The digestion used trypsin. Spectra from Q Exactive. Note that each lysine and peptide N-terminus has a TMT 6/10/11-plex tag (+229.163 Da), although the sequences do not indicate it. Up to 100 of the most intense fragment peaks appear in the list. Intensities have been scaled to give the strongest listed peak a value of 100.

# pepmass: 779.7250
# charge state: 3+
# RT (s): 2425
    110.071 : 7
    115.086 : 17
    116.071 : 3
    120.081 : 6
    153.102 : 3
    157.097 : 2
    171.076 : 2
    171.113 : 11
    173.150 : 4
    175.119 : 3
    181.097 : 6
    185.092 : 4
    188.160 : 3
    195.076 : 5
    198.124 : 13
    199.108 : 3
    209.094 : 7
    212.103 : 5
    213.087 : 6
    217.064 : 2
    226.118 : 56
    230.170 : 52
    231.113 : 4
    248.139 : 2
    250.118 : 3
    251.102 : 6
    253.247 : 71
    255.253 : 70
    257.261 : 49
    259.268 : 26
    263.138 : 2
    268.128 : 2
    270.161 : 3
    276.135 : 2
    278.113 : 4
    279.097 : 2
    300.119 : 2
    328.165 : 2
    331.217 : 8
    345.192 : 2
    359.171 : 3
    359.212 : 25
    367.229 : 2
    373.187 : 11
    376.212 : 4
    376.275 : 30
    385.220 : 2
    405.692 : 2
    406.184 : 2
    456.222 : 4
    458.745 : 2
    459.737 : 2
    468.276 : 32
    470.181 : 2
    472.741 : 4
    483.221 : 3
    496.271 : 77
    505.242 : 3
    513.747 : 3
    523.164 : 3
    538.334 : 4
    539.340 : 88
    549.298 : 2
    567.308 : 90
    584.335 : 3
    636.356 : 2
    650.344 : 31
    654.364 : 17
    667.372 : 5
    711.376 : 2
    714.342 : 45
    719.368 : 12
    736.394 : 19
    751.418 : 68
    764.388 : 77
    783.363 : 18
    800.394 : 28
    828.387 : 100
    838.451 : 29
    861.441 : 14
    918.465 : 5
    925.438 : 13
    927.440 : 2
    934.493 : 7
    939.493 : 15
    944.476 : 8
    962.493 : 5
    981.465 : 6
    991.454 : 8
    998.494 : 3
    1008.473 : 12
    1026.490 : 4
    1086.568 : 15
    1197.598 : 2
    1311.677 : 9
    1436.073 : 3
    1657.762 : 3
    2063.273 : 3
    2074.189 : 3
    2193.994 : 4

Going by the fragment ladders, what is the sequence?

The neutral mass of the precursor (m/z 779.7250, 3+) is 2336.153 Da.

y ladder from the C-terminus, baseline water + proton = 19.018:
y1 376.275: +357.257 = K(+229.16)
y2 539.340: +163.065 = Y
y3 654.364: +115.024 = D
y4 751.418: +97.054 = P
y5 838.451: +87.033 = S
y6 939.493: +101.042 = T
y7 1086.568: +147.075 = F
y9 1311.677: +225.109 = a gap that fits P + Q (order open)
Going from the last y ion to the whole peptide (MH+): 1025.48 = an unassigned stretch

b ladder, starting at 1.007 for a proton, read from the N-terminus:
b1 359.212: +358.205 = E with the terminal +229.16
b2 496.271: +137.059 = H
b3 567.308: +71.037 = A
b4 714.342: +147.034 = M(+15.99)
b5 828.387: +114.045 = N
b6 925.438: +97.051 = P
b7 1026.490: +101.052 = T

From these steps alone: EHAM[Oxidation]NPT<225.109>FTSPDYK.

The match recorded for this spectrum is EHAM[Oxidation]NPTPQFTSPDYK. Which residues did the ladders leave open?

225.109: PQ, 225.111 by calculation
Calculated mass 2336.151 Da; observed 2336.153 Da.

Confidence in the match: confident, 99%
Peaks accounted for: 828.387 -> b5+, 567.308 -> b3+, 539.340 -> y2+, 496.271 -> b2+, 764.388 -> b5-CH4SO+, 751.418 -> y4+, 226.118 -> internal-PQ, 230.170 -> whole tag, 714.342 -> b4+, 468.276 -> a2+, 650.344 -> b4-CH4SO+, 376.275 -> y1+, 838.451 -> y5+, 800.394 -> a5+, 359.212 -> b1+, 654.364 -> y3+, 1086.568 -> y7+, 939.493 -> y6+, 861.441 -> b6-CH4SO+, 925.438 -> b6+, 198.124 -> internal-PQ-CO, 1008.473 -> b7-H2O+, 171.113 -> internal-PT-CO, 373.187 -> internal-PQF, 1311.677 -> y9+, 331.217 -> a1+, 110.071 -> imm. H, 181.097 -> internal-PT-H2O, 120.081 -> imm. F, 213.087 -> internal-PD, 251.102 -> internal-DY-CO, 962.493 -> b7-CH4SO+, 212.103 -> internal-NP, 185.092 -> internal-SP, 1026.490 -> b7+, 376.212 -> y4++, 199.108 -> internal-PT, 513.747 -> b7++, 998.494 -> a7+, 1197.598 -> y8-NH3+, 248.139 -> internal-QF-CO, 406.184 -> b5-NH3++, 276.135 -> internal-QF, 300.119 -> internal-SPD, 470.181 -> internal-HAM[Oxidation]N, 279.097 -> internal-DY, 549.298 -> b3-H2O+, 636.356 -> y3-H2O+, 157.097 -> internal-SP-CO, 405.692 -> b5-H2O++